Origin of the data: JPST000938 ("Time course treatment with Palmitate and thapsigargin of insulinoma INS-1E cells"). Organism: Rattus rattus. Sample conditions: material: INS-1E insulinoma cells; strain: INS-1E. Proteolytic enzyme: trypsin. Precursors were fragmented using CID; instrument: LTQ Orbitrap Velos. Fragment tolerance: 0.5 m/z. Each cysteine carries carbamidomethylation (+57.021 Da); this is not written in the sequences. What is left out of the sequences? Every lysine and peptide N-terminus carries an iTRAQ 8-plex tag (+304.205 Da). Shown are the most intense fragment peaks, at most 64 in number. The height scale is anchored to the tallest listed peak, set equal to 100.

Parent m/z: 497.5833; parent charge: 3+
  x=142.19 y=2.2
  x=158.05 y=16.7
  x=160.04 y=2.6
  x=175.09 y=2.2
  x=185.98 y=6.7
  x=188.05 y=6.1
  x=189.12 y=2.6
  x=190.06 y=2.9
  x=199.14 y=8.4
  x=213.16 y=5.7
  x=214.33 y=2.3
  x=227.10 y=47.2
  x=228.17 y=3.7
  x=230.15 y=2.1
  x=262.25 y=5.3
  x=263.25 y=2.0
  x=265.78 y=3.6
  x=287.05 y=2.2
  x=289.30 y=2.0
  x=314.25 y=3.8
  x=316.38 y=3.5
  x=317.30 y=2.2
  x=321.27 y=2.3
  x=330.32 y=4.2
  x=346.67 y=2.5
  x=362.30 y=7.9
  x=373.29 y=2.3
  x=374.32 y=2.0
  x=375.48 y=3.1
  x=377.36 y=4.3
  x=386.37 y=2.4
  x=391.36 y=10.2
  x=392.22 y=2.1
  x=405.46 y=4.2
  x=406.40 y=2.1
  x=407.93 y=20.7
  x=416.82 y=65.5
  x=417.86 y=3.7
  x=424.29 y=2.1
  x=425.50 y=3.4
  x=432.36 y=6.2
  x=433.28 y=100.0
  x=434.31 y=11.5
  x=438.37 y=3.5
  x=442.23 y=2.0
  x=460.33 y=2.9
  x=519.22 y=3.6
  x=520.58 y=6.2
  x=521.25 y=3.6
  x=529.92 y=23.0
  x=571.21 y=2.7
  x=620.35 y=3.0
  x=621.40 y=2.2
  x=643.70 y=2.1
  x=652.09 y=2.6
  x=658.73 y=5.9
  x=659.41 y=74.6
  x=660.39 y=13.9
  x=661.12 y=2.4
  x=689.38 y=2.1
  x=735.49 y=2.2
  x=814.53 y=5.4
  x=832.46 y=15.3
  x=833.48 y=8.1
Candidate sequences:
1. GAPEPDTQESR, probability 99%
Mods: only the fixed ones; Theoretical neutral mass: 1489.7316 Da; Error: -2.3 ppm; Backbone bonds with an ion: 9 of 10; Measured neutral mass: 1489.728 Da
Explained peaks: 175.09 y1; 262.25 y2; 391.36 y3; 519.22 y4; 620.35 y5; 735.49 y6; 832.46 y7; 416.82 y7^2; 529.92 y9^2; 362.30 b1; 433.28 b2; 659.41 b4; 407.93 y7-18^2; 392.22 y3 isotope; 434.31 b2 isotope; 660.39 b4 isotope; 833.48 y7 isotope